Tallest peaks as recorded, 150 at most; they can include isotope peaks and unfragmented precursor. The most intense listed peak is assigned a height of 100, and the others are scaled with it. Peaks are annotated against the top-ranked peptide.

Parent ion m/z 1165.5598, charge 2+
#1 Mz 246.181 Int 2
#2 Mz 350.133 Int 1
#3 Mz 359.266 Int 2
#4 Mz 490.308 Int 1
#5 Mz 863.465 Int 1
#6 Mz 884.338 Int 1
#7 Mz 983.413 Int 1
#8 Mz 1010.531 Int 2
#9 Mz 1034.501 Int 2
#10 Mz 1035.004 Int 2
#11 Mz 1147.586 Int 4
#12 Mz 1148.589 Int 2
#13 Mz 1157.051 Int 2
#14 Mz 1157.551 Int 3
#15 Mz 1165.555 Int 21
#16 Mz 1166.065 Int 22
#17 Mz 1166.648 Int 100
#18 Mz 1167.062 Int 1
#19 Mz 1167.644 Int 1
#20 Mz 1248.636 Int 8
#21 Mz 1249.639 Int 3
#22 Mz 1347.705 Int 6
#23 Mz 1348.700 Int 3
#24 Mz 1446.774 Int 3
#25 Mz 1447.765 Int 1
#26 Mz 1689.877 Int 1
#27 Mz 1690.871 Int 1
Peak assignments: y(2) +VK (246.181), y(3) +L (359.266), y(4) +M (490.308), y(8) (863.465), y(9) +F (1010.531), y(10) +H (1147.586), y(11) +T (1248.636), y(12) +V (1347.705), y(13) +V (1446.774), y(15) +NE (1689.877), y(18)++ +SYQ (1034.501), b(3) +FDS (350.133), b(7) (884.338), b(8) +V (983.413), prec-NH3++ (1157.051), prec++ (1165.555), y(18)++ iso1 (1035.004), y(10) iso1 (1148.589), prec-NH3++ iso1 (1157.551), prec++ iso1 (1166.065), y(11) iso1 (1249.639), y(12) iso1 (1348.700), y(13) iso1 (1447.765), y(15) iso1 (1690.871)
Sequence: FDSYQNEVVTHFNSTAMLVK
Assignment confidence: 0.99
PTMs: none; Molecular formula: C104H156N26O33S; Error: +0.1 ppm; Neutral mass: 2329.105 Da; Order taken from the database: F1-D2, Y4-Q5, N6-E7, N13-A16, V19-K20

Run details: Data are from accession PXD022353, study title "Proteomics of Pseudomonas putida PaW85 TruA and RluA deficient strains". Organism of origin: Pseudomonas putida KT2440. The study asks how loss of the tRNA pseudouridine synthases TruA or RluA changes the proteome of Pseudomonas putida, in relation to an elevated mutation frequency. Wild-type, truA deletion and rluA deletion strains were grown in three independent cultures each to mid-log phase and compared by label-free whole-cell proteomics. Recorded for this sample: strain: PaW85 (KT2440 isogenic); material: whole cells; genotype: truA deletion; medium: M9 glucose + casamino acids; time: mid-log phase. Digestion protease: trypsin. The experiment used LTQ Orbitrap XL as its mass spectrometer.